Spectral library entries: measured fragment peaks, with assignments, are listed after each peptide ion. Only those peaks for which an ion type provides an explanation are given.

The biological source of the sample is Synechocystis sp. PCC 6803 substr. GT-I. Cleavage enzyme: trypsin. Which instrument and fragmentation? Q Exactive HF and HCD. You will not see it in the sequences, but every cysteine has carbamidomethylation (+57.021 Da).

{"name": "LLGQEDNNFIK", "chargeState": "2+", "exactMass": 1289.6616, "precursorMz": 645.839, "mz": [101.0714, 102.0555, 120.0810, 129.1024, 130.0863, 147.1128, 186.0875, 199.1808, 227.1756, 240.0978, 258.1086, 260.1973, 635.3503, 750.3789, 879.4208, 1007.4805, 1047.4777, 1064.5012, 1177.5837], "intensity": [6.96, 6.47, 9.81, 7.75, 6.96, 20.51, 10.70, 100.00, 31.79, 10.94, 9.48, 7.59, 10.73, 14.86, 28.66, 6.45, 11.97, 81.45, 8.98], "ion": ["imm Q", "imm E", "imm F", "y1-H2O", "y1-NH3", "y1", "int. GQ", "a2", "b2", "int. QE-H2O", "int. QE", "y2", "y5", "y6", "y7", "y8", "y9-NH3", "y9", "y10"]}
Match confidence: 0.99

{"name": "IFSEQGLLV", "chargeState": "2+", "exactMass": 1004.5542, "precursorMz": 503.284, "mz": [72.0815, 86.0971, 118.0865, 120.0811, 199.0714, 217.0822, 231.1704, 233.1649, 261.1598, 284.1968, 299.1712, 345.1397, 402.1632, 492.2079, 634.3188, 644.3035, 662.3139, 747.4044, 757.3911, 775.4011], "intensity": [29.79, 100.00, 32.03, 6.17, 1.58, 2.19, 19.89, 6.71, 4.17, 3.60, 4.88, 2.26, 2.18, 2.12, 3.26, 4.81, 8.99, 1.73, 2.06, 2.78], "ion": ["imm V", "imm L/I", "y1", "imm F", "int. SE-H2O", "int. SE", "y2", "a2", "b2", "int. GLL", "int. QGL", "int. SEQ", "int. SEQG", "int. FSEQ", "a6", "b6-H2O", "b6", "a7", "b7-H2O", "b7"]}
Match confidence: 0.95

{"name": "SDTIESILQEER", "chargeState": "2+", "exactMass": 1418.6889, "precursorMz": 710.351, "mz": [175.0715, 175.1191, 187.1441, 203.0664, 215.1390, 217.0829, 243.1336, 258.1085, 276.1195, 286.1034, 304.1139, 312.1555, 330.1658, 344.1809, 371.1927, 389.2031, 399.1873, 417.1983, 433.2039, 528.2304, 546.2416, 561.2626, 615.2621, 633.2725, 674.3466, 728.3463, 787.4310, 874.4630, 985.4929, 1003.5054, 1116.5902, 1217.6387], "intensity": [4.27, 10.36, 18.02, 17.25, 8.62, 3.53, 4.81, 3.48, 4.49, 34.79, 45.26, 5.68, 3.60, 3.19, 13.18, 4.84, 15.60, 7.73, 10.38, 6.03, 3.29, 23.08, 5.87, 2.81, 48.56, 4.32, 18.95, 69.04, 11.76, 100.00, 16.27, 4.84], "ion": ["a2", "y1", "int. TI-CO", "b2", "int. TI", "int. DT", "int. IE", "int. QE", "a3", "b3-H2O", "b3", "int. DTI-H2O", "int. DTI", "int. TIE", "int. LQE", "a4", "b4-H2O", "b4", "y3", "b5-H2O", "b5", "y4", "b6-H2O", "b6", "y5", "b7-H2O", "y6", "y7", "y8-H2O", "y8", "y9", "y10"]}
Match confidence: 0.99